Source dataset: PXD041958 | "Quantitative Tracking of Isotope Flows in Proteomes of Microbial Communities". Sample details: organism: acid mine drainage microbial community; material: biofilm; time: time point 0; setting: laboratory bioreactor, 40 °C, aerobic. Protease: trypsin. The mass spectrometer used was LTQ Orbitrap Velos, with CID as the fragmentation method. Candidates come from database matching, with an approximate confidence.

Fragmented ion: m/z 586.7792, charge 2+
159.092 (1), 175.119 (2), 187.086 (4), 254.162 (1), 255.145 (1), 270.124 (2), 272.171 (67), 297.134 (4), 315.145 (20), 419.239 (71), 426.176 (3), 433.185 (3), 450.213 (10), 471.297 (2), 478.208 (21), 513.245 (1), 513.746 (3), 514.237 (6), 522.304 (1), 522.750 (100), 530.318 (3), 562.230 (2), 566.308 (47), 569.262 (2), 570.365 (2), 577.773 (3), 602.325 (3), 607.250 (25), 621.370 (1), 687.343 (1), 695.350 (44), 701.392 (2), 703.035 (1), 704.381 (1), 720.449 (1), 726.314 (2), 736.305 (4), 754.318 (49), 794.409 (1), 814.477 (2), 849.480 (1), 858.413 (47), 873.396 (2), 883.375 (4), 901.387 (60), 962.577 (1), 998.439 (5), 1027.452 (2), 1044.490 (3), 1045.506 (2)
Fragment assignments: 159.092: Imm-W; 175.119: y1; 254.162: y2-H2O; 255.145: y2-NH3; 272.171: y2; 297.134: b3-H2O; 315.145: b3; 419.239: y3; 450.213: a4; 478.208: b4; 513.746: y7-H2O^2+; 514.237: y7-NH3^2+; 522.750: y7^2+; 566.308: y4; 577.773: prec-H2O^2+; 607.250: b5; 695.350: y5; 736.305: b6-H2O; 754.318: b6; 858.413: y6; 873.396: a7; 883.375: b7-H2O; 901.387: b7; 998.439: b8; 1044.490: y7
Match: GAWYEFFPR
Conf.: 0.99
Mods: none | Theoretical neutral mass: 1171.5451 Da | Error: -1.1 ppm | Share of listed intensity explained: 93% | Cleavages seen: 7 of 8 | Measured neutral mass: 1171.544 Da